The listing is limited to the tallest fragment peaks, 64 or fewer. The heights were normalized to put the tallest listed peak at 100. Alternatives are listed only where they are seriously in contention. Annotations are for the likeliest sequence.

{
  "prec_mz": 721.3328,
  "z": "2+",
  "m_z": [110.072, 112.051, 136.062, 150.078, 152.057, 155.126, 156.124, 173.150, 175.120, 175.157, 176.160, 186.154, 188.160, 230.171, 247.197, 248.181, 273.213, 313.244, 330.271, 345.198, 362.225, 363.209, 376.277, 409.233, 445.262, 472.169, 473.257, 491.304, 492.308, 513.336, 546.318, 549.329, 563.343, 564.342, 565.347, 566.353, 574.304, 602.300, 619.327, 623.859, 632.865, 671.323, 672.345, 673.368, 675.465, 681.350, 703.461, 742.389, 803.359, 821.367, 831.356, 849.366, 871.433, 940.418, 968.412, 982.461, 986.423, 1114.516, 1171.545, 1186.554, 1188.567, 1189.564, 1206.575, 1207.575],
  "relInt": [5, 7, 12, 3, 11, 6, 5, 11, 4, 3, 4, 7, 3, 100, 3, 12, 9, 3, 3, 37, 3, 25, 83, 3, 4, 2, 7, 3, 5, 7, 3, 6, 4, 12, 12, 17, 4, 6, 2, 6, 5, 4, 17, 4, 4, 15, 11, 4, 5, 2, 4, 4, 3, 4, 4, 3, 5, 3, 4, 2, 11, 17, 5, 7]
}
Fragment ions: 376.277 (y1+); 513.336 (y2+); 673.368 (y3+); 345.198 (b1+); 473.257 (b2+); 602.300 (b3+); 742.389 (y4-H3PO4+); 871.433 (y5-H3PO4+); 671.323 (b4-H3PO4+); 831.356 (b5-H3PO4+); 968.412 (b6-H3PO4+); 445.262 (a2+); 574.304 (a3+); 672.345 (precursor-H3PO4++); 110.072 (imm(H)); 230.171 (cleaved tag)
Assignment: (+229.16)-DQES(+79.97)C(+57.02)HK(+229.16), high
Modified residues: a TMT 6/10/11-plex tag on the N-terminus, phosphorylation on S4, carbamidomethylation on C5 and a TMT 6/10/11-plex tag on K7; Chemical formula: C50[13C]8H95N14[15N]2O22PS; Bond coverage: 6 of 6; Protein match: Nuclear speckle splicing regulatory protein 1 (Nsrp1, Q5NCR9); Residues: 320-326; Organism: Mus musculus; Precursor neutral mass: 1440.651 Da

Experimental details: The sample under study is from Mus musculus. The sample: strain: C57BL/6J; material: pancreatic islets.